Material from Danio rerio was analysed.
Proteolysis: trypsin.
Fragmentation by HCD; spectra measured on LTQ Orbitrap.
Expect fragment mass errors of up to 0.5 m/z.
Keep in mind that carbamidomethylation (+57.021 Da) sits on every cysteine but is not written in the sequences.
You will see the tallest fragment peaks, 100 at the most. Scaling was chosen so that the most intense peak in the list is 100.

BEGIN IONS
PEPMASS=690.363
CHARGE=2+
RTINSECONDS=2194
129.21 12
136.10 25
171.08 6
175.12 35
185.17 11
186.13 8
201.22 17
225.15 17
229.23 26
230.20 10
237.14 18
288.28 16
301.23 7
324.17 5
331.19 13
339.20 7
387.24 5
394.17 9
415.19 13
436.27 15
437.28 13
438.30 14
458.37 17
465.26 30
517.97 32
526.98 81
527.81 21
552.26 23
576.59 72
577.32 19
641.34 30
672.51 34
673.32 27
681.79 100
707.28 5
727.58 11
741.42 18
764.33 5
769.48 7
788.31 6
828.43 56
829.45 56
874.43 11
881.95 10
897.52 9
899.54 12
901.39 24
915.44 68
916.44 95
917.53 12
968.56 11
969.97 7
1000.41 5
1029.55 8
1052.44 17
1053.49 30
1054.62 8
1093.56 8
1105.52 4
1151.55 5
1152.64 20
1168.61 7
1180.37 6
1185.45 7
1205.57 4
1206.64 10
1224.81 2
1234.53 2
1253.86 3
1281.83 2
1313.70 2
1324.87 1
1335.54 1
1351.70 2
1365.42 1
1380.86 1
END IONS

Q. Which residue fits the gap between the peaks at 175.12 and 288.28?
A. Gap 113.16: leucine or isoleucine (L/I), residue mass 113.08.

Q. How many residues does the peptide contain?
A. A total of 12 residues.

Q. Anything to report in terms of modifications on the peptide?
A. None.

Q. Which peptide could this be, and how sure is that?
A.
1. VEVHSHNAAFIR: 0.99

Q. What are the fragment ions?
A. 681.79: precursor-H2O++ | 526.98: y9++ | 576.59: y10++ | 915.44: y8 | 828.43: y7 | 175.12: y1 | 517.97: y9-H2O++ | 465.26: b4 | 229.23: b2 | 552.26: b5 | 577.32: y5 | 201.22: a2 | 1052.44: y9 | 458.37: y8++ | 288.28: y2 | 415.19: y7++ | 874.43: b8 | 897.52: y8-H2O | 1151.55: y10 | 1205.57: b11

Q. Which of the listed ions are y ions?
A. y1, y2, y5, y7, y8, y9 and y10.